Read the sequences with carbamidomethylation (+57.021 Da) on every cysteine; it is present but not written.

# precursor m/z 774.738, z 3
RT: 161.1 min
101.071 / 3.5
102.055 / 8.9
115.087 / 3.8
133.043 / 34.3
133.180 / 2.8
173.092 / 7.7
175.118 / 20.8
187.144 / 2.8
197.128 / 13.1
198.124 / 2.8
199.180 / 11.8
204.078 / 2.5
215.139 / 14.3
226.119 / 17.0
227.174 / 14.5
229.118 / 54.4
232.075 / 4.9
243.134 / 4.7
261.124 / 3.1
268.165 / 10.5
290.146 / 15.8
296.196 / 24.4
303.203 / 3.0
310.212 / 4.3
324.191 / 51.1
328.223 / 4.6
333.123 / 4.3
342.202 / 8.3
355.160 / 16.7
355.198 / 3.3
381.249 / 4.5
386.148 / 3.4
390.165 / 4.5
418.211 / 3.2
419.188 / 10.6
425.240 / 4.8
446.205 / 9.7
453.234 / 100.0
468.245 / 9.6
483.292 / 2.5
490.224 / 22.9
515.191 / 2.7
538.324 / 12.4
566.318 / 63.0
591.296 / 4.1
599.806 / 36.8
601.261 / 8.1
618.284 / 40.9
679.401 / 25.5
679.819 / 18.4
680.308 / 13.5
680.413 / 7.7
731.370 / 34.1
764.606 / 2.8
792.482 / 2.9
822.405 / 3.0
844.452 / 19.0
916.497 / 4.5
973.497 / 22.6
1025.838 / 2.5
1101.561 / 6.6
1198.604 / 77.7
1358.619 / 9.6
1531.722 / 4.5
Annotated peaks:
- y1 +R, 175.118
- y2 +D, 290.146
- y3 +E, 419.188
- y4 +A, 490.224
- y5 +Q, 618.284
- y6 +I, 731.370
- y7 +L, 844.452
- y8 +E, 973.497
- y9 +Q, 1101.561
- y10 +P, 1198.604
- y10^2, 599.806
- y11^2 +C, 679.819
- y14^2 +LTA, 822.405
- b3 +[-17.0265]-QLV, 324.191
- b4 +E, 453.234
- b5 +I, 566.318
- b6 +I, 679.401
- b7 +L, 792.482
- y5-NH3, 601.261
- y10-NH3^2, 591.296
- a2, 197.128
- a3, 296.196
- a4, 425.240
- a5, 538.324
- int. TA, 173.092
- int. LT-CO, 187.144
- int. PQ-CO, 198.124
- int. II-CO, 199.180
- int. AC-CO, 204.078
- int. LT, 215.139
- int. PQ, 226.119
- int. II, 227.174
- int. VE, 229.118
- int. AC, 232.075
- int. EI, 243.134
- int. ILT-H2O, 310.212
- int. ILT, 328.223
- int. TAC, 333.123
- int. LVE, 342.202
- int. PQE, 355.160
- int. CPQ, 386.148
- int. LTAC, 446.205
- int. PQEL, 468.245
- int. CPQE, 515.191
- Q immonium, 101.071
- E immonium, 102.055
- C(cam) immonium, 133.043
Match: [-17.0265]-QLVEIILTACPQELIQAEDR
Conf.: 99%
Alternatives: n/a
Calculated monoisotopic mass: 2321.1937 Da | Matched intensity: 91% | Backbone bonds with an ion: 16 of 19 | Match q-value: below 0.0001 | Protein match: MKIAA0225 protein (Nup205, Q6ZQG1) | Residues: 1347-1366

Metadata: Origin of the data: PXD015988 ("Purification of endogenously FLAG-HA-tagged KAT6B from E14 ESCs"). Sample from Mus musculus. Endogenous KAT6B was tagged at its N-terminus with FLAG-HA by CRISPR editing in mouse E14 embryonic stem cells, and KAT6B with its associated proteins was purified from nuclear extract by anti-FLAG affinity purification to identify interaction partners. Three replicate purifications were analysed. Recorded for this sample: strain: E14 embryonic stem cells; material: nuclear extract; genotype: endogenous N-terminal FLAG-HA-tagged Kat6b; treatment: FLAG affinity purification, bait KAT6B; extract: anti-FLAG pull-down eluate, in-gel trypsin digest. The protease used was trypsin. Note that the data were acquired on Orbitrap Fusion Lumos with HCD fragmentation.